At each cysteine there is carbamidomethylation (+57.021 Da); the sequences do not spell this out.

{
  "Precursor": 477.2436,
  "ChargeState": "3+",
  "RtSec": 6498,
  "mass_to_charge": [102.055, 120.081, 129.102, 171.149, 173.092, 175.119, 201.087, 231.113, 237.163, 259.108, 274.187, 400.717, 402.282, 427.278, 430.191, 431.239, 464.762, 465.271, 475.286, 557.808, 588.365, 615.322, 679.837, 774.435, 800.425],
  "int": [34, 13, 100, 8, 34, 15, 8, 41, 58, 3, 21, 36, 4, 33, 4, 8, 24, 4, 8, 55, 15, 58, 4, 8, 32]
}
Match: AEDWRLEVAGQR
How sure: confident
PTMs: none | Formula: C61H96N20O20 | Monoisotopic mass: 1428.7110 Da | Intensity explained: 38% | Bonds covered: 6 of 11 | Residues whose order the peaks leave open: R5-V8, A9-Q11
Peak labels:
102.055  imm E
173.092  a2
175.119  y1
201.087  b2
431.239  y4
464.762  y8^2+
557.808  y9^2+
615.322  y10^2+
679.837  y11^2+

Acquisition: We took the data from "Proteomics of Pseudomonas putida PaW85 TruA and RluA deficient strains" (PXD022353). Organism(s): Pseudomonas putida KT2440. Sample conditions: strain: PaW85 (KT2440 isogenic); material: whole cells; genotype: wild type; medium: M9 glucose + casamino acids; time: mid-log phase. Digestion was done with trypsin. MS instrument: LTQ Orbitrap XL.